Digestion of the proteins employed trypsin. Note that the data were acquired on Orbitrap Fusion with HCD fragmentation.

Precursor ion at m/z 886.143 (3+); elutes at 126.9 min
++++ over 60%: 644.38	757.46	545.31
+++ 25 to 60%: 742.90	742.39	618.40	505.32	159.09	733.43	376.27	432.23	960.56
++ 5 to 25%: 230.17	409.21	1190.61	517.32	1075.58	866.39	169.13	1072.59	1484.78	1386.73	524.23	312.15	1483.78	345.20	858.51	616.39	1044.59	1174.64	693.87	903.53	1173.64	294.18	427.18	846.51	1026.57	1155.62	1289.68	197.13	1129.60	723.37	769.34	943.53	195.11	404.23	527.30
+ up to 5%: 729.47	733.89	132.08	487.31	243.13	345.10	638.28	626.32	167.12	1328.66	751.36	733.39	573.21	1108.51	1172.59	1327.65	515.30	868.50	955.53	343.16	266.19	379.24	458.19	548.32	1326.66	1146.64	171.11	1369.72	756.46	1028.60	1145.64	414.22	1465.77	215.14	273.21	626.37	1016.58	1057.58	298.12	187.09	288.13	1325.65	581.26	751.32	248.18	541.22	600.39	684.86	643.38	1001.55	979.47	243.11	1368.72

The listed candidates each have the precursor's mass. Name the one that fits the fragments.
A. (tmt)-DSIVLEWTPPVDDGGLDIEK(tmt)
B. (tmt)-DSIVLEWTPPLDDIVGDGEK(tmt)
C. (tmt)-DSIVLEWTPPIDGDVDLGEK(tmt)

Option A.

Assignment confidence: almost certain
Marked peaks:
ion	m/z
Imm-W	159.09
int PP-CO	167.12
int PV-CO	169.13
int GL	171.11
int PP	195.11
int PV	197.13
int LE-CO	215.14
whole tag	230.17
int LE	243.13
int WT	288.13
int PPV	294.18
int PVD	312.15
int DGGL	343.16
int DDGG	345.10
b1	345.20
y1	376.27
a2	404.23
int PPVD	409.21
b2-H2O	414.22
int PVDD	427.18
b2	432.23
y2-H2O	487.31
y2	505.32
a3	517.32
int PPVDD	524.23
b3-H2O	527.30
int PVDDGG	541.22
b3	545.31
int PPVDDG	581.26
y3-H2O	600.39
a4	616.39
y3	618.40
b4-H2O	626.37
b4	644.38
y11-H2O^2	684.86
y11^2	693.87
a5	729.47
y12-H2O^2	733.39
y4	733.43
y12-H2O^2+i	733.89
y12^2	742.39
y12^2+i	742.90
b5	757.46
y5	846.51
b6-H2O	868.50
y6	903.53
y7-NH3	943.53
y7	960.56
a7	1044.59
y8-H2O	1057.58
b7	1072.59
y8	1075.58
a8	1145.64
a8+i	1146.64
b8-H2O	1155.62
y9-H2O	1172.59
b8	1173.64
b8+i	1174.64
y9	1190.61
y10	1289.68
y11-H2O	1368.72
y11-H2O+i	1369.72
y11	1386.73
y12-H2O	1465.77
y12	1483.78
y12+i	1484.78